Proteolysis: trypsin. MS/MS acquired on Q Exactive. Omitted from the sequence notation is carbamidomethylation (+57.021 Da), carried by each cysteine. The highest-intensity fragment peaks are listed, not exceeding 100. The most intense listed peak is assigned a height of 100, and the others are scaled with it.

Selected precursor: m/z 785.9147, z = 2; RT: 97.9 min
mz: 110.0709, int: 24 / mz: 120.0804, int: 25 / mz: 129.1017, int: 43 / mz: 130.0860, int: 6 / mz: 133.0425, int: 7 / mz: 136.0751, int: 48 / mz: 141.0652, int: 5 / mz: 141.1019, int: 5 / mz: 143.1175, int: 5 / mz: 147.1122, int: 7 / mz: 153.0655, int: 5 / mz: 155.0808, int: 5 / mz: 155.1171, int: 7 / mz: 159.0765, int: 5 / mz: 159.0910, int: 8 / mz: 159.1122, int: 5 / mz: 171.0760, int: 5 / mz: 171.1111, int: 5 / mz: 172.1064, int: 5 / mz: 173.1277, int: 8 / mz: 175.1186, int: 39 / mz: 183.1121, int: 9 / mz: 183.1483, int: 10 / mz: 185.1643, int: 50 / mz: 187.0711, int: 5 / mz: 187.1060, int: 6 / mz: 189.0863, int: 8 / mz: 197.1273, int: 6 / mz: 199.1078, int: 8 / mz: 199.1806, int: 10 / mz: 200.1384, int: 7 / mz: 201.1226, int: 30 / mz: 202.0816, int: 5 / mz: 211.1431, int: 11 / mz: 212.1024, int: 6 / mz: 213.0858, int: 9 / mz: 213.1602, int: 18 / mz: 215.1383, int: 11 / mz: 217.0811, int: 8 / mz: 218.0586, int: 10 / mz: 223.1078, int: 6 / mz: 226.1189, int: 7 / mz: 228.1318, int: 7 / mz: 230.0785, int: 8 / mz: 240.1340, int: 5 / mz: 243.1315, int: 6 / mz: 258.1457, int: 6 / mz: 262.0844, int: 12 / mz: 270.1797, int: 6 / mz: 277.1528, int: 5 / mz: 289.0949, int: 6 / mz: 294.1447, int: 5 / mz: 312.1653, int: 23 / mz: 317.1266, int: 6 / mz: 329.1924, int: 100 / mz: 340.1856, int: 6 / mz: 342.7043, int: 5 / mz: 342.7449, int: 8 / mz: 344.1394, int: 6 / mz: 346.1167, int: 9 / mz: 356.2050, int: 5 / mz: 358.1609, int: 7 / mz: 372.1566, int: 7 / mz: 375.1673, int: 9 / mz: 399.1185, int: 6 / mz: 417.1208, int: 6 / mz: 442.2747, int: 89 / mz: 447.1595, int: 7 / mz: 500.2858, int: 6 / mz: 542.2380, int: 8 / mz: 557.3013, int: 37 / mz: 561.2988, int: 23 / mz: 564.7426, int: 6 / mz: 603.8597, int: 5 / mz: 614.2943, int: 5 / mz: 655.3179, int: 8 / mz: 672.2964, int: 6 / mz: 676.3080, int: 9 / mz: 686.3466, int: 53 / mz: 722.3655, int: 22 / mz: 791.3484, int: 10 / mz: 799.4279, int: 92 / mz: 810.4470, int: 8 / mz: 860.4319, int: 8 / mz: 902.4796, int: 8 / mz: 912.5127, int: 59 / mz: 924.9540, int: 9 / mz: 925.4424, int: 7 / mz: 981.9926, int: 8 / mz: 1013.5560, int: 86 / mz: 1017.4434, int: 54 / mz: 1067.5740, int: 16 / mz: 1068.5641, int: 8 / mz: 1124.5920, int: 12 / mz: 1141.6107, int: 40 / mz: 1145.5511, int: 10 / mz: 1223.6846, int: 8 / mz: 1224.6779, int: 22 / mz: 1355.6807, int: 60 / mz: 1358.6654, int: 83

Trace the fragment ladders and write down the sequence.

The precursor appears at m/z 785.9147 with charge 2+; its neutral mass is 1569.815 Da.

y series (read from the C-terminus; start 19.018, water plus a proton):
y1 175.1186: +156.1008 = R
y3 329.1924: +154.0738 = perhaps G + P (order unknown)
y4 442.2747: +113.0823 = L/I
y5 557.3013: +115.0266 = D
y6 686.3466: +129.0453 = E
y7 799.4279: +113.0813 = L/I
y8 912.5127: +113.0848 = L/I
y9 1013.5560: +101.0433 = T
y10 1141.6107: +128.0547 = Q
y12 1358.6654: +217.0547 = perhaps C(+57.02) + G (order unknown)
MH+ minus the last y ion: 212.16 = perhaps L/I + V (order unknown)

b ions, from the N-terminus, starting at a proton (1.007):
b2 213.1602: +212.1529 = perhaps L/I + V (order unknown)
b3 270.1797: +57.0195 = G

Given the precursor mass, the b ion at 270.1797 and the y ion at 1141.6107 break bonds that are 160.04 apart: C(+57.02)

Result: {212.1529}GCQTLLEDL{154.0738}R, incomplete where a mass is shown. L stands for leucine or isoleucine, which have the same mass.

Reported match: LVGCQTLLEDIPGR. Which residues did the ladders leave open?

212.1529: LV, 212.152 by calculation
154.0738: PG, 154.074 by calculation
Peptide mass: 1569.818 Da (calculated).

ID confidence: very high
Fragment matches:
133.0425 C(cam) immonium
155.0808 int(PG)
175.1186 y1
183.1483 int(IP-28)
185.1643 a2
197.1273 int(TL-18)
211.1431 int(IP)
213.1602 b2
215.1383 int(TL)
218.0586 int(GC)
243.1315 int(LE)
270.1797 b3
289.0949 int(CQ)
312.1653 y3-17
317.1266 int(VGC)
329.1924 y3
346.1167 int(GCQ)
358.1609 int(LED)
442.2747 y4
557.3013 y5
686.3466 y6
799.4279 y7
912.5127 y8
1013.5560 y9
1124.5920 y10-17
1141.6107 y10
1358.6654 y12